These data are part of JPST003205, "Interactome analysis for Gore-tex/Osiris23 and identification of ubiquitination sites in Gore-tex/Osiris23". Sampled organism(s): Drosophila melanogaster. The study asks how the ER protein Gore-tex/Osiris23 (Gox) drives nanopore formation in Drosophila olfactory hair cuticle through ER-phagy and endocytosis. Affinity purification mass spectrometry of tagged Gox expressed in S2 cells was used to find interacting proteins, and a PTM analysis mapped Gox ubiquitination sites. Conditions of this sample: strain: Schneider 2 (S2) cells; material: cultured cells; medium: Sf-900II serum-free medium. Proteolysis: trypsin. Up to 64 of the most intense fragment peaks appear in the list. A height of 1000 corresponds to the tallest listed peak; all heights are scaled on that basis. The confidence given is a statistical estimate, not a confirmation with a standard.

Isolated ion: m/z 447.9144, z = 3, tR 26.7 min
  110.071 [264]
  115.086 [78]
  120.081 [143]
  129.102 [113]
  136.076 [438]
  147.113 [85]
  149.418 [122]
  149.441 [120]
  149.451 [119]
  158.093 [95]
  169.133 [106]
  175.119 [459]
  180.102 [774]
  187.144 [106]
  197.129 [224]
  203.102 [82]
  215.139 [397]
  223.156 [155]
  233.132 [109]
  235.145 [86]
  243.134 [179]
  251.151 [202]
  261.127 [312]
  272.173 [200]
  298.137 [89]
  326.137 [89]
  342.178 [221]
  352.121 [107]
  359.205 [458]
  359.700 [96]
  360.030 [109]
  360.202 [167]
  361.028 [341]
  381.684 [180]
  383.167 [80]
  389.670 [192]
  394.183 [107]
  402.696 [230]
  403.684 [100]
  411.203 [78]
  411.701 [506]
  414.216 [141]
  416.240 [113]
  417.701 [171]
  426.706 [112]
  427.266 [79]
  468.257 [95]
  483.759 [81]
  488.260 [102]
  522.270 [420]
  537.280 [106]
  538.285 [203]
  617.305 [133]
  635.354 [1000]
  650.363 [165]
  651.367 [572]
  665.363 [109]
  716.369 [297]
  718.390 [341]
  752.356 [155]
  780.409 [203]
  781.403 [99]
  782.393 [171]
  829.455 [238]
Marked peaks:
mz,ion
175.119,y1+
360.202,y3+
488.260,y4+
617.305,y5+
716.369,y6+
829.455,y7+
483.759,y8++
158.093,y1-NH3+
235.145,a2+
110.071,imm(H)
136.076,imm(Y)
Proposed sequence: VYIHIVEQQGR - almost certain
PTMs: none | Elemental formula: C60H96N18O17 | Theoretical neutral mass: 1340.7201 Da | Precursor mass error: +1.0 ppm | From protein: Vinculin (Vinc, O46037) | Taxon: Drosophila melanogaster | Observed mass: 1340.721 Da | Stretches of unproven order: V1-I3, Q9-G10